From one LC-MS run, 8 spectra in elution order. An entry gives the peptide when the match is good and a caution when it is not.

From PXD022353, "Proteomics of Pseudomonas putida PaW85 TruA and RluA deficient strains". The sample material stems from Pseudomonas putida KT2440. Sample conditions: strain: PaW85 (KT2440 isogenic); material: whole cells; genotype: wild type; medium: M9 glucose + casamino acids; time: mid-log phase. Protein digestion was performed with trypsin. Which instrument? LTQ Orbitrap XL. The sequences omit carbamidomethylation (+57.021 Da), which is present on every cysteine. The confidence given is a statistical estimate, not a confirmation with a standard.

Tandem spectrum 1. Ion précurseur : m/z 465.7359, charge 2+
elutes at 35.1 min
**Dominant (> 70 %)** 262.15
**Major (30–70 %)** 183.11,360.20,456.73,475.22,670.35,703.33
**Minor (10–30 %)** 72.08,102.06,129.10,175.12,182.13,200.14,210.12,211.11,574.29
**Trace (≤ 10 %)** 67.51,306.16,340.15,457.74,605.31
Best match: QVEVDGQR, probability 95%
Fragment annotation:
precursor-H2O(2+) 456.73
y6 703.33
y3 360.20
y4 475.22
V immonium 72.08
a2 200.14
y5 574.29
y1 175.12
E immonium 102.06
b2-NH3 211.11
b2-H2O 210.12
b3-NH3 340.15

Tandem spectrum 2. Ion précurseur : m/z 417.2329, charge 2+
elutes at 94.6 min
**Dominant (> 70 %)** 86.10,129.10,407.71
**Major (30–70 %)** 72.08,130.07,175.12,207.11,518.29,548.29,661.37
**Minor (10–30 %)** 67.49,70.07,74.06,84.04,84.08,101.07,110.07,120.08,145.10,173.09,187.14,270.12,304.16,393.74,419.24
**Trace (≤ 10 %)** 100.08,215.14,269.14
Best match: ATLEMIR, probability 75%
Fragment annotation:
L/I immonium 86.10
y1 175.12
y4 548.29
y5 661.37
a2 145.10
y3 419.24
b2 173.09
T immonium 74.06
E-H2O immonium 84.04

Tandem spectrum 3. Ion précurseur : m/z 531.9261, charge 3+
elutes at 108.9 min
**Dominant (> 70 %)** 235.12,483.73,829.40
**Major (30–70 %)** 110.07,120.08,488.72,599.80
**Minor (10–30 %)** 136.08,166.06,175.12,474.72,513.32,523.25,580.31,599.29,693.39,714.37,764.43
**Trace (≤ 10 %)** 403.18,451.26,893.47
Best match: HGYGQSAEAIEYIR, probability 90%
Fragment annotation:
H immonium 110.07
y1 175.12
y4 580.31
Y immonium 136.08
y6 764.43
y5 693.39
y3 451.26
y7 893.47

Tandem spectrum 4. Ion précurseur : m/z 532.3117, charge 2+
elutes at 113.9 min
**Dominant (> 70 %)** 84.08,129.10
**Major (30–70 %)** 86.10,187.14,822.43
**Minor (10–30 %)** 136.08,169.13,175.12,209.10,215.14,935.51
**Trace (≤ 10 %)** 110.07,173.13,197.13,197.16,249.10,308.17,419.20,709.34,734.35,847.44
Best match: KLLEEYLR, probability 80% / KLLEEYIR, probability 15%
Fragment annotation (first sequence):
K-NH3 immonium 84.08
L/I immonium 86.10
y6 822.43
y7 935.51
y1 175.12
Y immonium 136.08
y5 709.34

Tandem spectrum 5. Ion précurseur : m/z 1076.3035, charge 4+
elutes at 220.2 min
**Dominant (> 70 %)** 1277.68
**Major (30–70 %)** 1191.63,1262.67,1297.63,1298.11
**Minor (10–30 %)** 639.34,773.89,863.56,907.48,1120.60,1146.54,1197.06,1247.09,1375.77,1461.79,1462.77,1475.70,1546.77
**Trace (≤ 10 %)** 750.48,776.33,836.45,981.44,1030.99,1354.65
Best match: not identified

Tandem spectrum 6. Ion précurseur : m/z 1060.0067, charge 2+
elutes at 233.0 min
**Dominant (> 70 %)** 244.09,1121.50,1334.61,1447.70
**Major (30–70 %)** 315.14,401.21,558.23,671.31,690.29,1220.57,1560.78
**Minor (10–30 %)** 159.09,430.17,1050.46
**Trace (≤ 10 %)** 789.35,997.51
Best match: DQWQILNVANFVCEPER isolated at M+1, probability 85%
Fragment annotation:
y9 1121.50
y12 1447.70
y11 1334.61
b2 244.09
y3 401.21
int(QW) 315.14
b4 558.23
b5 671.31
y13 1560.78
y5 690.29
y10 1220.57
y8 1050.46
b3 430.17
W immonium 159.09
y6 789.35
b8 997.51

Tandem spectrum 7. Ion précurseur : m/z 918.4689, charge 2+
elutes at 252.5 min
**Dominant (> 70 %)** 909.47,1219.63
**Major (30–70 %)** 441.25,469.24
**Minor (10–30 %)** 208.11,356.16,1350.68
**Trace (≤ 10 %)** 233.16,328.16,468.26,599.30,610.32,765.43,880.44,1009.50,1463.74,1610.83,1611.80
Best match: unknown

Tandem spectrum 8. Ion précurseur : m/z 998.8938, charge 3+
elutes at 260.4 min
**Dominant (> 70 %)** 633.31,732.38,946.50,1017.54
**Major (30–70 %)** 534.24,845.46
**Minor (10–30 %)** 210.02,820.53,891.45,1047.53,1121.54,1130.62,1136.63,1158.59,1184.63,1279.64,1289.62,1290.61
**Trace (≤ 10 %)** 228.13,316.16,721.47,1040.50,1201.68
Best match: no peptide assigned